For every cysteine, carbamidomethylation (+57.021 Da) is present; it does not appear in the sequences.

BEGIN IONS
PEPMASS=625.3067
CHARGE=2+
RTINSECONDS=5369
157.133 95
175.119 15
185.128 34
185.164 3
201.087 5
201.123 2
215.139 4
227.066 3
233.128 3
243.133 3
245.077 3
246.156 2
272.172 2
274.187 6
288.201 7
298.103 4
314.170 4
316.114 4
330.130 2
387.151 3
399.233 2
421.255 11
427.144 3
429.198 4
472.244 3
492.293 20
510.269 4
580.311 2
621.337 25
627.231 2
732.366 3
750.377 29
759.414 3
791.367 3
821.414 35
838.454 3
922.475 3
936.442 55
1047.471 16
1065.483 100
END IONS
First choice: AIEDAEEAFVR [very high]
Modified residues: none
Elemental formula: C54H84N14O20
Share of listed intensity explained: 90%
Bond coverage: 9 of 10
Precursor neutral mass: 1248.599 Da
Marked peaks: y9 at 1065.483, a2 at 157.133, y8 at 936.442, y7 at 821.414, b2 at 185.128, y6 at 750.377, y5 at 621.337, y4 at 492.293, y9-H2O at 1047.471, y1 at 175.119, y3 at 421.255, y2 at 274.187, int(AE) at 201.087, int(EDA-H2O) at 298.103, int(EDA) at 316.114, b3 at 314.170, b4 at 429.198, int(IE-CO) at 215.139, int(IE) at 243.133, y6-H2O at 732.366, int(ED-H2O) at 227.066, int(ED) at 245.077, int(AEE) at 330.130

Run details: Sample from Aquifex aeolicus. Shotgun proteomic profiling of the chemolithoautotrophic hyperthermophile Aquifex aeolicus grown on hydrogen, thiosulfate and CO2, to check which carbon fixation enzymes (reverse TCA cycle, putative Wood-Ljungdahl-like pathway) are produced. These two runs are duplicate total-protein extracts prepared with the S-Trap method; there is no experimental contrast. Recorded for this sample: strain: VF5; material: cells; medium: SME mineral medium with thiosulfate under H2/CO2; time: late exponential phase; extract: total protein extract (5% SDS), S-Trap digestion. Protein cleavage by trypsin. Fragmentation by HCD; spectra measured on Q Exactive.